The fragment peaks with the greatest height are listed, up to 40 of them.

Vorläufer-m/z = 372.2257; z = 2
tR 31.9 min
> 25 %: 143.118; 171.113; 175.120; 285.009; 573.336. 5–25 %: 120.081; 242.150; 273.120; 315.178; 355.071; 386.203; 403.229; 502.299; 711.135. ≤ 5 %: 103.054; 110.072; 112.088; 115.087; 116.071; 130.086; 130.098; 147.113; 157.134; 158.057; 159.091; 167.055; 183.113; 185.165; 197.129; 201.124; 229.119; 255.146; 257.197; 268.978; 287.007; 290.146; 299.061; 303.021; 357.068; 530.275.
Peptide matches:
1) GIAVLDR	confident, 98%
Modified residues: none | Formula: C32H58N10O10 | Theoretical neutral mass: 742.4337 Da | Bonds covered: 5 of 6 | Protein: Pyruvate ferredoxin/flavodoxin oxidoreductase (TPE_0803, S6A867) | Residues: 317-323
Explained peaks:
* 112.088 = immonium R-NH3
* 143.118 = a2
* 171.113 = b2
* 175.120 = y1
* 201.124 = int(LD-CO)
* 229.119 = int(LD)
* 242.150 = b3
* 273.120 = y2-NH3
* 290.146 = y2
* 386.203 = y3-NH3
* 403.229 = y3
* 502.299 = y4
* 573.336 = y5

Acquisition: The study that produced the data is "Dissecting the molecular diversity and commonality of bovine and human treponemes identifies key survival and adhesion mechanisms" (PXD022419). Sample details: organism: Treponema pedis; material: cell pellet. Cleavage enzyme: trypsin. Tandem mass spectra were obtained on Q Exactive.